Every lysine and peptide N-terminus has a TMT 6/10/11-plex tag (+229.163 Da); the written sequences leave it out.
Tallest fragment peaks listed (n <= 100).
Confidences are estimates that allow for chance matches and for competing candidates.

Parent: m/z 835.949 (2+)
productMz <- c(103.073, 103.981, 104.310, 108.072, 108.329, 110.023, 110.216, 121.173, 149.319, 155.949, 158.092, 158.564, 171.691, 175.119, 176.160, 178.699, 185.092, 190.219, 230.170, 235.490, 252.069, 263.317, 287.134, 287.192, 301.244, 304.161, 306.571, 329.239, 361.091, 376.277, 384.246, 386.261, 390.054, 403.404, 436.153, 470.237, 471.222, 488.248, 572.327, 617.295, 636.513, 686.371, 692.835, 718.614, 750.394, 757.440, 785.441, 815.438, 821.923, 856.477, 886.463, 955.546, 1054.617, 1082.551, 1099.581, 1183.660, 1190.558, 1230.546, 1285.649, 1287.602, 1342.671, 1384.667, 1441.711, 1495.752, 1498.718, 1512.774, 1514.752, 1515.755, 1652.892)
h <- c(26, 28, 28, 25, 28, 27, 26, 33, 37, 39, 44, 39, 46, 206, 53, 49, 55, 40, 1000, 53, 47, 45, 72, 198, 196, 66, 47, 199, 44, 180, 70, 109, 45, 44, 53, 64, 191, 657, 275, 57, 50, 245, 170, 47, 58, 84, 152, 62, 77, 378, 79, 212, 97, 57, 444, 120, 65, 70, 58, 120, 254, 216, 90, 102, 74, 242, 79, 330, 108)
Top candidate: VGADNVAVVEPSER, 0.99
Intensity explained: 63%
Bonds covered: 11 of 13
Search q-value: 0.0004
Protein match: Sulfide:quinone oxidoreductase, mitochondrial (SQOR, A0A8C0RIL1)
Order not fixed by the main ion series: A3-D4, P11-S12
Fragment matches: 158.092 (y1-NH3); 175.119 (y1); 185.092 (int(PS)); 230.170 (tag ion); 287.134 (y2-NH3); 301.244 (a1); 304.161 (y2); 329.239 (b1); 386.261 (b2); 470.237 (y4-H2O); 471.222 (y4-NH3); 488.248 (y4); 572.327 (b4); 617.295 (y5); 686.371 (b5); 757.440 (a6); 785.441 (b6); 815.438 (y7); 856.477 (b7); 886.463 (y8); 955.546 (b8); 1054.617 (b9); 1082.551 (y10-NH3); 1099.581 (y10); 1183.660 (b10); 1285.649 (y12); 1342.671 (y13)

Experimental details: The origin of the sample is Canis lupus familiaris. Sample details: strain: MDCK-II. enzyme=trypsin. The instrument in this experiment was Orbitrap Fusion Lumos.